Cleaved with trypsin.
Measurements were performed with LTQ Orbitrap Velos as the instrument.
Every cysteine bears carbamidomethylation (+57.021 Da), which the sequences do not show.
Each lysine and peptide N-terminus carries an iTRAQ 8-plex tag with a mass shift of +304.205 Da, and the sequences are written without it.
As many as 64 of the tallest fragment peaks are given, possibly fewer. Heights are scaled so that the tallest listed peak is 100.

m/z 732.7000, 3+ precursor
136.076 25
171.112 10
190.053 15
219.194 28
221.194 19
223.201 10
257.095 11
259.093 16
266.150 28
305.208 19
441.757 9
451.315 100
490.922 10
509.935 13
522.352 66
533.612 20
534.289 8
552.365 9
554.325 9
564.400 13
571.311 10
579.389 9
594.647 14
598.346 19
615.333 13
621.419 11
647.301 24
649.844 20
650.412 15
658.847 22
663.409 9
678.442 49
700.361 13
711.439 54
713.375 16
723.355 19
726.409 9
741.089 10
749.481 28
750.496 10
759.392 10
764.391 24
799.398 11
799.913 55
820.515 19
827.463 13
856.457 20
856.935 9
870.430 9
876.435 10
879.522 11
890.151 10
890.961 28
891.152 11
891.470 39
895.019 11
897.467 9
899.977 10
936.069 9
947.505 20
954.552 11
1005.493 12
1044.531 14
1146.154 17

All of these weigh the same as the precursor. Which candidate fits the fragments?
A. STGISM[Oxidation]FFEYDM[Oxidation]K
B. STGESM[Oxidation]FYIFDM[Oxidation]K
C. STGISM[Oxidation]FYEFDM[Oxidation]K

It's A: STGISM[Oxidation]FFEYDM[Oxidation]K.

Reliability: very high
Peak identities: immonium Y (136.076); y1 (451.315); y2 (598.346); b4 (663.409); y3 (713.375); y4 (876.435); b6 (897.467); y5 (1005.493); b7 (1044.531)